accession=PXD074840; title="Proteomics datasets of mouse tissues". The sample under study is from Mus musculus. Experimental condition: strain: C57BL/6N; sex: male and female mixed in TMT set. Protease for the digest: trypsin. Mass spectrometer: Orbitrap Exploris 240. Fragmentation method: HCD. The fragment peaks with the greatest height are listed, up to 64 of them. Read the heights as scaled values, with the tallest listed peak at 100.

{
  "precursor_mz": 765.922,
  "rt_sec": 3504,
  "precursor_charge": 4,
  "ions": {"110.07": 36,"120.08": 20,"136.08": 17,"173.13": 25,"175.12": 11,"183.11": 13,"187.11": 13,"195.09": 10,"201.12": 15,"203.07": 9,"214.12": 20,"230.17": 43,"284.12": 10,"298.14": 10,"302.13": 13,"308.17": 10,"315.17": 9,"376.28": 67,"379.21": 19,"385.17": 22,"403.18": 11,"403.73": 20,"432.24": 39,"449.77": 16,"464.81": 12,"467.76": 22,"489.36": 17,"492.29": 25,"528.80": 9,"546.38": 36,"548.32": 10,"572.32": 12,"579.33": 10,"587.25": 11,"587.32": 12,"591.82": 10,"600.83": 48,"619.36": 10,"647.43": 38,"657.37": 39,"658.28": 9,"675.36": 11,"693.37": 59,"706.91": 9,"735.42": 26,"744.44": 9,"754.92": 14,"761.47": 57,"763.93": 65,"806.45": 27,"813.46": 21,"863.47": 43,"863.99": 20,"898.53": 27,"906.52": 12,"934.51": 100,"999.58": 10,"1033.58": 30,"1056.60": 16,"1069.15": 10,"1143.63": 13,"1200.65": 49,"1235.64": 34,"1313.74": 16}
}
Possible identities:
#1 HGLALSNLGAVSDVTVGGVIGSGTHNTGIK[TMT6plex], 99%
Molecular formula: C129[13C]4H223N38[15N]O43
Calculated mass: 3059.6567 Da
Cleavages seen: 27 of 29
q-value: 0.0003
From protein: L-gulonolactone oxidase (Gulo, P58710)
Protein positions: 103-132
Residues whose order the peaks leave open: H1-G2, S12-D13
Peak identities:
ion	m/z
b10	934.51
y1	376.28
y14(2+)	763.93
b7	693.37
y5	761.47
y10	1200.65
y10(2+)	600.83
tag ion	230.17
b9	863.47
b9(2+)	432.24
y11(2+)	657.37
y4	647.43
y3	546.38
imm(H)	110.07
b13	1235.64
b11	1033.58
y6	898.53
b8	806.45
y13(2+)	735.42
b5	492.29
int LS-CO	173.13
b10(2+)	467.76
y15(2+)	813.46
b8(2+)	403.73
y16(2+)	863.99
int VGG	214.12
b4	379.21
y2	489.36
y6(2+)	449.77
y8	1056.60
y11	1313.74
int LS	201.12
y14-H2O(2+)	754.92
int LS-H2O	183.11
int VS	187.11
int VSD	302.13
y9	1143.63
y9(2+)	572.32
a10	906.52
b7-H2O	675.36
int SDVT	403.18
y10-H2O(2+)	591.82
int VSD-H2O	284.12
b2	195.09
b3	308.17
b6	579.33
y7	999.58
y12(2+)	706.91
y8(2+)	528.80
int LSN	315.17
y5-NH3	744.44
int SD	203.07